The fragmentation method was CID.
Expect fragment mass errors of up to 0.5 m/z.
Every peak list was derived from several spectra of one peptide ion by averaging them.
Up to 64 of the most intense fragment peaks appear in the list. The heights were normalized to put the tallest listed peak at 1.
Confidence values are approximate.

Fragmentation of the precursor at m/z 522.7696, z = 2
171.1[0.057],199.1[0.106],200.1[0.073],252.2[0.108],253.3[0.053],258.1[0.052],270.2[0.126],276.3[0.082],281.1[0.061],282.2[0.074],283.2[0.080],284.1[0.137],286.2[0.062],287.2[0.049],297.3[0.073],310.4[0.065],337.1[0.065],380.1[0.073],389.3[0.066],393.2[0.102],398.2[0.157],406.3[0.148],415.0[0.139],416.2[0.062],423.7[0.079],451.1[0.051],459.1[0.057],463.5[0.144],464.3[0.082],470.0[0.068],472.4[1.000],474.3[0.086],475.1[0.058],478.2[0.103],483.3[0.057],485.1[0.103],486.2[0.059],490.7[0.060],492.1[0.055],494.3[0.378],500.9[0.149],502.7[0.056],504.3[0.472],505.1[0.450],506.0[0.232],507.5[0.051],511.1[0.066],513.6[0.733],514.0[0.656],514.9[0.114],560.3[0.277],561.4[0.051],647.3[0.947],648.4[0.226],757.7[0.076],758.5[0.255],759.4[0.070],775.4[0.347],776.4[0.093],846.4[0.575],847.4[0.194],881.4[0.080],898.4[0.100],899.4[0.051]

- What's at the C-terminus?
  Lysine, written K.

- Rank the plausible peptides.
  TPAQSGNLEK
Posterior probability: 0.99

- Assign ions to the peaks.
  171.1 is a2, 199.1 is b2, 252.2 is b3-18, 258.1 is y2-18, 270.2 is b3, 276.3 is y2, 380.1 is b4-18, 389.3 is y3, 398.2 is b4, 423.7 is y8^2+, 472.4 is y9^2+, 485.1 is b5, 513.6 is parent-18^2+, 560.3 is y5, 561.4 is y5 iso1, 647.3 is y6, 648.4 is y6 iso1, 775.4 is y7, 776.4 is y7 iso1, 846.4 is y8, 847.4 is y8 iso1, 881.4 is b9-17, 898.4 is b9, 899.4 is b9 iso1

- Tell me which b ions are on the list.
  b2, b3, b4, b5 and b9.

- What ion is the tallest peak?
  m/z 472.4 corresponds to y9^2+, i.e. the last 9 residues (PAQSGNLEK), charge 2+.

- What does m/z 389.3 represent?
  For m/z 389.3, the assignment is y3: the last 3 residues (LEK), charge 1+.